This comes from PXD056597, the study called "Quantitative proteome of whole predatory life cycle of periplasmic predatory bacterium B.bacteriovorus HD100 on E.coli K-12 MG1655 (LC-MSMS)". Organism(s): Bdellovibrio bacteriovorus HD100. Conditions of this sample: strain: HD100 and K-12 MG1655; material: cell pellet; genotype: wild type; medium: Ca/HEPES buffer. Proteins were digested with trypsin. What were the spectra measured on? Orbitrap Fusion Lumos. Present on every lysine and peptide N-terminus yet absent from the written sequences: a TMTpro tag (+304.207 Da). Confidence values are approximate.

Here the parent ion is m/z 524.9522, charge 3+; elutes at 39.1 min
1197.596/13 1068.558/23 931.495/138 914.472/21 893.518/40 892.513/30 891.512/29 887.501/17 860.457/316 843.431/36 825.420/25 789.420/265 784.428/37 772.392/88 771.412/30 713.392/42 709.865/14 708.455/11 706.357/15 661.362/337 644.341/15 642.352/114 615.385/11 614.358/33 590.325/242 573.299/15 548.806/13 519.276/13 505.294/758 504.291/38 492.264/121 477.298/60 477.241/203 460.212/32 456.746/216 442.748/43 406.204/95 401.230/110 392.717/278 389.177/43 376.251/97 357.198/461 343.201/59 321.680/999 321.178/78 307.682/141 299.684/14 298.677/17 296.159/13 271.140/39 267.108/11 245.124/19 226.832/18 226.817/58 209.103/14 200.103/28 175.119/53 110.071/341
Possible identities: {"AEHAAQALASGSR": "very high"}
Elemental formula: C59[13C]7H110N20[15N]2O22
Monoisotopic mass: 1571.8341 Da
Share of listed intensity explained: 88%
Backbone bonds with an ion: 10 of 12
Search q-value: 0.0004
Explained peaks: 110.071 -> imm. H, 175.119 -> y1, 200.103 -> internal AQ, 209.103 -> internal HA, 245.124 -> y2-NH3, 267.108 -> internal EH, 271.140 -> internal AAQ, 321.680 -> b3^2+, 357.198 -> b4^2+, 376.251 -> b1, 389.177 -> y4-NH3, 392.717 -> b5^2+, 406.204 -> y4, 456.746 -> b6^2+, 460.212 -> y5-NH3, 477.241 -> y5, 477.298 -> a2, 492.264 -> b7^2+, 505.294 -> b2, 519.276 -> p-NH3^3+, 548.806 -> b8^2+, 573.299 -> y6-NH3, 590.325 -> y6, 614.358 -> a3, 642.352 -> b3, 644.341 -> y7-NH3, 661.362 -> y7, 713.392 -> b4, 771.412 -> y8-H2O, 772.392 -> y8-NH3, 784.428 -> b5, 789.420 -> y8, 843.431 -> y9-NH3, 860.457 -> y9, 914.472 -> y10-NH3, 931.495 -> y10, 1068.558 -> y11, 1197.596 -> y12